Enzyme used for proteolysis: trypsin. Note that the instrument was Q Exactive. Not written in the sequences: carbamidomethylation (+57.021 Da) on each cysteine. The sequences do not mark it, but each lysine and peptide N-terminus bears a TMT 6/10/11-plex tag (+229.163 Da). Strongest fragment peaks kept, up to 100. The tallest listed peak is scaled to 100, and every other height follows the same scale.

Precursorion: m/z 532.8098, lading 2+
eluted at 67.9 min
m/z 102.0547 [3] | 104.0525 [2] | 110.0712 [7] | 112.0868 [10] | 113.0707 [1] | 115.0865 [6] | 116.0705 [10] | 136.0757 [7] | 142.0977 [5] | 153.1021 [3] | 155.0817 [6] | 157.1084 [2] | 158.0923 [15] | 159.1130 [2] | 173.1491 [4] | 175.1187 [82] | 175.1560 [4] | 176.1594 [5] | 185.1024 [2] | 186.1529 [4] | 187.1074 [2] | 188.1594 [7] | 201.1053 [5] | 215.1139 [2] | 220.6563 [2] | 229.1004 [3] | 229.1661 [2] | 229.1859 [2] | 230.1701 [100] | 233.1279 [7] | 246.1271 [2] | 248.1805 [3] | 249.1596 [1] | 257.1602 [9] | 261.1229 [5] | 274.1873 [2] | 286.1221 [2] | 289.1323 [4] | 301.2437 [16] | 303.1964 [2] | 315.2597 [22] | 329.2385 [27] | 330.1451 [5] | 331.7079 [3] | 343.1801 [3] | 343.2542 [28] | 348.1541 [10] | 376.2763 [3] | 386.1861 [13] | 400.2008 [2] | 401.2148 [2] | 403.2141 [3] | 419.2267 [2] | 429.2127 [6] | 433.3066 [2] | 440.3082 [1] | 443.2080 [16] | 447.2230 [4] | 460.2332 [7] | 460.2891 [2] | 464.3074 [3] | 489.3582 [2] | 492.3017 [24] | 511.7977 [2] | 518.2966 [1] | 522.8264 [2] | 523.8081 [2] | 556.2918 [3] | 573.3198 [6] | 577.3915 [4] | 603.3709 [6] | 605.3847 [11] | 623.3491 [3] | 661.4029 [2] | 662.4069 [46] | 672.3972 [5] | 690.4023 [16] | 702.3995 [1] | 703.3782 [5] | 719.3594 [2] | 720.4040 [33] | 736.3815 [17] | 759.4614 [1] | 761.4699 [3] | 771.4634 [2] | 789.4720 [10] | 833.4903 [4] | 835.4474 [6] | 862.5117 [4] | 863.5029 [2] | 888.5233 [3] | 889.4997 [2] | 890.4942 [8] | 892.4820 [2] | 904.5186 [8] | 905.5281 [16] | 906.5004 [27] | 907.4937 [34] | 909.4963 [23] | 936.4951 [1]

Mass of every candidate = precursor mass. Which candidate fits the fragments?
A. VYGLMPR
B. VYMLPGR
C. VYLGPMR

Answer: C (VYLGPMR).

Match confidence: 99%
Matched peaks:
y1	175.1187
y3	403.2141
y4	460.2332
y5	573.3198
y6	736.3815
b1	329.2385
b2	492.3017
b3	605.3847
b4	662.4069
b5	759.4614
b6	890.4942
y1-18	157.1084
y1-17	158.0923
y2-17	289.1323
y3-17	386.1861
y4-17	443.2080
y5-17	556.2918
y6-17	719.3594
a1	301.2437
a2	464.3074
a3	577.3915
p-18(2+)	523.8081
internal GPM	286.1221
imm(M)	104.0525
imm(R-17)	112.0868
imm(Y)	136.0757
whole tag	230.1701
Likely interfering peptide: LPYSVVR, charge 2, m/z 531.83; its peaks: y2 274.1873, b2 440.3082, y4 460.2891, b3 603.3709, y5 623.3491, b4 690.4023, y6 720.4040, b5 789.4720